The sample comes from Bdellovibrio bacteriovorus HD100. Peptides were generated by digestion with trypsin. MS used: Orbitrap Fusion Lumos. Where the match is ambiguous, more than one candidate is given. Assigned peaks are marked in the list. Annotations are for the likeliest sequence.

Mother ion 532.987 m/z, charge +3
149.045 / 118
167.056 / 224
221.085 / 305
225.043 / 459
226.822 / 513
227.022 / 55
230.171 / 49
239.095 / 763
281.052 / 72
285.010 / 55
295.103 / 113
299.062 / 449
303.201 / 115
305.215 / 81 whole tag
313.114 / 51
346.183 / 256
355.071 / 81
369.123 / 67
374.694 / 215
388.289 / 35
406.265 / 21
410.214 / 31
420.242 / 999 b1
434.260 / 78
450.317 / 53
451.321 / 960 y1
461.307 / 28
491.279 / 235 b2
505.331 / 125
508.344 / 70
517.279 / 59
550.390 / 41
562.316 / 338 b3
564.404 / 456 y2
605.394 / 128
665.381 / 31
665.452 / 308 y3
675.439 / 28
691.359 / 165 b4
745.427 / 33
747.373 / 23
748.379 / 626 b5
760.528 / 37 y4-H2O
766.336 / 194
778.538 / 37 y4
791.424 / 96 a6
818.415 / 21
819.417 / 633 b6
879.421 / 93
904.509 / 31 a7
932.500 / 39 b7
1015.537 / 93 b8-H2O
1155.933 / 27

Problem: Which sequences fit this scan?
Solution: (+304.21)-DAAEGALTIK(+304.21)
Chance of being right: 99%

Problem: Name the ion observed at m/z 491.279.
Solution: That's b2 at m/z 491.279, in other words the first 2 residues (DA), charge 1+.

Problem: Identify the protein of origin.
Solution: Putative hemagglutinin/hemolysin-related protein (Bd0688, Q6MQ00), residues 866 to 875.

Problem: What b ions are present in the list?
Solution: b1, b2, b3, b4, b5, b6 and b7.